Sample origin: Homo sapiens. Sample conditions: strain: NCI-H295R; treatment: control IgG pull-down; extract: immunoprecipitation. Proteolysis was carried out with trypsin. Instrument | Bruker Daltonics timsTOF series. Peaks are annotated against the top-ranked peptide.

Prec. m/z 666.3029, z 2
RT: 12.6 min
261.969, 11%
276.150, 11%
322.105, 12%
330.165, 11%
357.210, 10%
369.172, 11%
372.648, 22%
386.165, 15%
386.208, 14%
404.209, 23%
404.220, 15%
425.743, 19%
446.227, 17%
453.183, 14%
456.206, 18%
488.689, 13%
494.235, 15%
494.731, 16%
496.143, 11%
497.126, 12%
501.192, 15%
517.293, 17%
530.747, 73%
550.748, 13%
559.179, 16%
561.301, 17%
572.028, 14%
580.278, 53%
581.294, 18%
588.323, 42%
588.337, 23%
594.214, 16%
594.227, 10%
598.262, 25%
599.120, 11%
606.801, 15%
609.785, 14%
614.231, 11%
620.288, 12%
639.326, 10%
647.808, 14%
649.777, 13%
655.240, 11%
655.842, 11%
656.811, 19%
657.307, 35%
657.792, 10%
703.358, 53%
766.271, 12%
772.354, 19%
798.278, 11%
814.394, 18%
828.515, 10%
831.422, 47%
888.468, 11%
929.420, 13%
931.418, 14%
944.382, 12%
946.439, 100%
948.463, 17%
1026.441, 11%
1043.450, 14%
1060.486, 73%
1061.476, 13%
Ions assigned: 276.150 y2; 386.165 b4; 386.208 y3-H2O; 404.209 y3; 501.192 b5; 517.293 y4; 530.747 y9++; 580.278 y10++; 588.337 y5; 657.307 parent-H2O++; 657.792 parent-NH3++; 703.358 y6; 798.278 b8-NH3; 814.394 y7-NH3; 831.422 y7; 929.420 y8-NH3; 946.439 y8; 1043.450 y9-NH3; 1060.486 y9
Proposed peptide: GDVNDQDAIQEK
ID confidence: confident
Modified residues: none
Elemental formula: C53H86N16O24
Mass error: -6.6 ppm
Share of listed intensity explained: 48%
Bond coverage: 9 of 11
Protein match: Myotilin (MYOT, Q9UBF9)
Taxon: Homo sapiens
Stretches of unproven order: G1-D2, E11-K12